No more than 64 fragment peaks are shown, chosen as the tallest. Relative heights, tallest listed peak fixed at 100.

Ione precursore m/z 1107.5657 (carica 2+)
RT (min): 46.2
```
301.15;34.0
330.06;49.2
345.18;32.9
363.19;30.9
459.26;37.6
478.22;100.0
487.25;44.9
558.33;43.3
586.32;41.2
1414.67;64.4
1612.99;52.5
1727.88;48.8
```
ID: KGDSVVTIGGLHGTVDSIDESK (prob. 0.90)
PTMs: none; Calculated monoisotopic mass: 2213.1176 Da; Precursor mass error: -0.3 ppm; Intensity explained: 82%; Source protein: Sec translocon accessory complex subunit YrbF (yrbF, O32052); Taxon: Bacillus subtilis; Residues the ladder does not order: K1-D3, S4-V5, T7-I8, G9-I18, E20-K22
Fragment assignments: 301.15 = b3, 345.18 = y3-H2O, 363.19 = y3, 459.26 = a5, 478.22 = y4, 487.25 = b5, 558.33 = a6, 586.32 = b6, 1414.67 = y14, 1727.88 = y17

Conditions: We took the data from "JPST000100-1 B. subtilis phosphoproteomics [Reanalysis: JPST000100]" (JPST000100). Sample origin: Bacillus subtilis. Sample conditions: extract: phosphopeptide enrichment. The protein sample was treated with trypsin for digestion. Data acquired on TripleTOF 5600.